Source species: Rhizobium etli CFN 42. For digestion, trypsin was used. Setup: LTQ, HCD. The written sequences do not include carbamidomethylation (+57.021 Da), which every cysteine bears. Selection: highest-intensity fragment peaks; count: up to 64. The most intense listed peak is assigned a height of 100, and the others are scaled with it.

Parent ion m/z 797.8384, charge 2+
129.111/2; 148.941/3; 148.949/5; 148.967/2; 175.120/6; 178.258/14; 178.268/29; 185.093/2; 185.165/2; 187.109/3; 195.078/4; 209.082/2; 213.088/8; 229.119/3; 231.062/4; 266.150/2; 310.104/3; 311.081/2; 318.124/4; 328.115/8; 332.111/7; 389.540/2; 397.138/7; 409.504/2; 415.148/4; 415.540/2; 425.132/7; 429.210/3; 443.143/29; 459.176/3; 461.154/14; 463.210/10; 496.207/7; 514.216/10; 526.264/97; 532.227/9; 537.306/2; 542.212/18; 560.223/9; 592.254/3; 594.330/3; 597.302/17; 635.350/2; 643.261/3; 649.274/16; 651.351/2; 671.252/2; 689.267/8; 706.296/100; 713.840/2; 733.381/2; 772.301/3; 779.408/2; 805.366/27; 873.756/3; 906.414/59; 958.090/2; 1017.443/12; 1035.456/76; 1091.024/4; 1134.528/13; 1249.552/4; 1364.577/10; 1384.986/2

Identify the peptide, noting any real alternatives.
ETDDVETVGGEQCR, 0.99

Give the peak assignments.
* 175.120 = y1
* 213.088 = b2-H2O
* 229.119 = internal VE
* 231.062 = internal DD
* 328.115 = b3-H2O
* 332.111 = internal TDD
* 443.143 = b4-H2O
* 459.176 = internal DDVE
* 461.154 = b4
* 463.210 = y3
* 532.227 = a5
* 542.212 = b5-H2O
* 560.223 = b5
* 592.254 = y4
* 649.274 = y5
* 671.252 = b6-H2O
* 689.267 = b6
* 706.296 = y6
* 772.301 = b7-H2O
* 805.366 = y7
* 906.414 = y8
* 1017.443 = y9-H2O
* 1035.456 = y9
* 1134.528 = y10
* 1249.552 = y11
* 1364.577 = y12